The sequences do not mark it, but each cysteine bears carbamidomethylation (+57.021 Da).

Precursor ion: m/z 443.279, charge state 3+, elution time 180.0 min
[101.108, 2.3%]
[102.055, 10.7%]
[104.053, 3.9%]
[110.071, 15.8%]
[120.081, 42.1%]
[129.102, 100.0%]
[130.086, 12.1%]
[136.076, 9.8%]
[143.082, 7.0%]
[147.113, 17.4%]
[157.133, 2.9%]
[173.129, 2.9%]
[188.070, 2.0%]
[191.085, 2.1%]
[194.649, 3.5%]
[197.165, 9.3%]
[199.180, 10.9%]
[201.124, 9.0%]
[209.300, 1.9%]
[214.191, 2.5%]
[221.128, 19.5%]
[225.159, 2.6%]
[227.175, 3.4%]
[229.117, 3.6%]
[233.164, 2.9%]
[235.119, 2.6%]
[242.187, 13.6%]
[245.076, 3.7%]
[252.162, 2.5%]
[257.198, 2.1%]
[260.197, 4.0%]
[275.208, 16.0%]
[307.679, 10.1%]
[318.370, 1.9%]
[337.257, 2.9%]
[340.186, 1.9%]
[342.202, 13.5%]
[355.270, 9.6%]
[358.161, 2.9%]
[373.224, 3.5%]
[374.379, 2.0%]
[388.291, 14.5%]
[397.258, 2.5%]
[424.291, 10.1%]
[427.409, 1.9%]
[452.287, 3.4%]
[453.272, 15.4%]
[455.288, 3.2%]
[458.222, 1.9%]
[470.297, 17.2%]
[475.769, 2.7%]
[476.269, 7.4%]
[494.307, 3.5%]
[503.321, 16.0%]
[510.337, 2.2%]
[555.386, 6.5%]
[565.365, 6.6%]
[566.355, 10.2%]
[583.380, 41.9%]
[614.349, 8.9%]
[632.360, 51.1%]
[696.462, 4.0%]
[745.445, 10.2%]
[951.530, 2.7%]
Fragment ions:
147.113 → y1 +K
275.208 → y2 +K
388.291 → y3 +L
194.649 → y3(2+)
503.321 → y4 +D
252.162 → y4(2+)
632.360 → y5 +E
745.445 → y6 +I
373.224 → y6(2+)
242.187 → b2 +KL
355.270 → b3 +L
470.297 → b4 +D
583.380 → b5 +L
696.462 → b6 +I
129.102 → y1-H2O
130.086 → y1-NH3
257.198 → y2-H2O
614.349 → y5-H2O
307.679 → y5-H2O(2+)
225.159 → b2-NH3
337.257 → b3-H2O
452.287 → b4-H2O
453.272 → b4-NH3
565.365 → b5-H2O
566.355 → b5-NH3
101.108 → a1
214.191 → a2
555.386 → a5
199.180 → int. LL-CO
201.124 → int. LD-CO
227.175 → int. LL
229.117 → int. LD
245.076 → int. ED
342.202 → int. LLD
358.161 → int. IED
455.288 → int. LLDL
102.055 → immonium E
Proposed peptide: KLLDLIEDLKK
Probability: 99%
Modified residues: none | Elemental formula: C61H110N14O18 | Theoretical neutral mass: 1326.8123 Da | Explained intensity: 73% | Species: Homo sapiens | Precursor neutral mass: 1326.815 Da | Residues whose order the peaks leave open: K1-L2

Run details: Source species: Homo sapiens. Experimental condition: strain: LoVo. Enzymatic digestion was performed using trypsin. Fragmentation = HCD.